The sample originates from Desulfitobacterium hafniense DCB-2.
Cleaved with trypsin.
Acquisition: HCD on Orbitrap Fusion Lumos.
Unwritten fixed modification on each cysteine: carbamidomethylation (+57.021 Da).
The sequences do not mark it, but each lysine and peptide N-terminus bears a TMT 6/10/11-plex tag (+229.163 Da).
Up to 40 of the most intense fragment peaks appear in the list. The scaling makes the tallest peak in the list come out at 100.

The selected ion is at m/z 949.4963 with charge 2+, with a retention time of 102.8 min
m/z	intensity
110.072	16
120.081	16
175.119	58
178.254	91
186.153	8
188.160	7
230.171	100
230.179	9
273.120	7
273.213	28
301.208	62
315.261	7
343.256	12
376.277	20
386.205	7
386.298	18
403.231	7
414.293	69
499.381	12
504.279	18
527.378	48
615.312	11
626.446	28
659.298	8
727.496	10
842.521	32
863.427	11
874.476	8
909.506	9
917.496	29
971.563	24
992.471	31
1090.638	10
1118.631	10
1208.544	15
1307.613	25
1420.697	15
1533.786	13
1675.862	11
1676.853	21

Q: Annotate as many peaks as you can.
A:
175.119 → y1+
403.231 → y3+
504.279 → y4+
301.208 → b1+
414.293 → b2+
527.378 → b3+
626.446 → b4+
727.496 → b5+
842.521 → b6+
971.563 → b7+
1118.631 → b8+
273.120 → y2-NH3+
386.205 → y3-NH3+
615.312 → y5-H2O+
863.427 → y7-CH4SO+
992.471 → y8-CH4SO+
1208.544 → y10-CH4SO+
1307.613 → y11-CH4SO+
1420.697 → y12-CH4SO+
1533.786 → y13-CH4SO+
273.213 → a1+
386.298 → a2+
499.381 → a3+
1090.638 → a8+
917.496 → prec-CH4SO++
120.081 → immonium F
230.171 → cleaved tag

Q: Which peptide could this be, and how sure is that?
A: ALIVTDEFM[Oxidation]ETIDR
Posterior probability: 99%

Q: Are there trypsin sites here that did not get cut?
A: No.